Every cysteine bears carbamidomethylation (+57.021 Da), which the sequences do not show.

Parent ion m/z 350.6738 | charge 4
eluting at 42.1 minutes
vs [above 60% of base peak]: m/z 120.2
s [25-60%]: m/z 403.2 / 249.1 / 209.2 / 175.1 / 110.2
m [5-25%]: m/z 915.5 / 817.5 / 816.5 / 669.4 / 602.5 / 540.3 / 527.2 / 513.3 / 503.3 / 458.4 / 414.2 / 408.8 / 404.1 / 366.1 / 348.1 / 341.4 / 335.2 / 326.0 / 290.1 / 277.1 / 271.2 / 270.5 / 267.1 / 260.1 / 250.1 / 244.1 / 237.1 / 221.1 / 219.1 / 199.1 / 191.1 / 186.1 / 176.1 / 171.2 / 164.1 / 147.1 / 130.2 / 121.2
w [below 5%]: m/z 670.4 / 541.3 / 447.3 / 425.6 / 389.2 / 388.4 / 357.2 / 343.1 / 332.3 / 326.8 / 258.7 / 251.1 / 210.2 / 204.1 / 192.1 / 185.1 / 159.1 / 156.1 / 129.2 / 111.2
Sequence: AFEHVFEHLDR - very strong
Modifications: none
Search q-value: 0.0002
Neutral mass: 1398.666 Da
Peak annotations:
175.1 y1
290.1 y2
403.2 y3
540.3 y4
669.4 y5
335.2 y5 2+
816.5 y6
408.8 y6 2+
915.5 y7
458.4 y7 2+
219.1 b2
348.1 b3
366.1 b6 2+
357.2 b6-H2O 2+
191.1 a2
120.2 imm. F
404.1 y3 M+1
541.3 y4 M+1
670.4 y5 M+1
817.5 y6 M+1

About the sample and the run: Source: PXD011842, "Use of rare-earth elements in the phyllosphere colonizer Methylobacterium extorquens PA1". The specimen is from Methylorubrum extorquens PA1. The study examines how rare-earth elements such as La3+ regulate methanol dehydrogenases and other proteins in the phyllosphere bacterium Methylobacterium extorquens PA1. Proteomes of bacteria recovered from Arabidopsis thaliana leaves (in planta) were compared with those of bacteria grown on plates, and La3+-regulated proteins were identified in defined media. Sample conditions: strain: PA1; material: bacterial cells; setting: in planta (Arabidopsis thaliana phyllosphere). Proteins were subjected to digestion with trypsin. Which instrument and fragmentation? Orbitrap Fusion and HCD. Expect fragment mass errors of up to 0.5 m/z.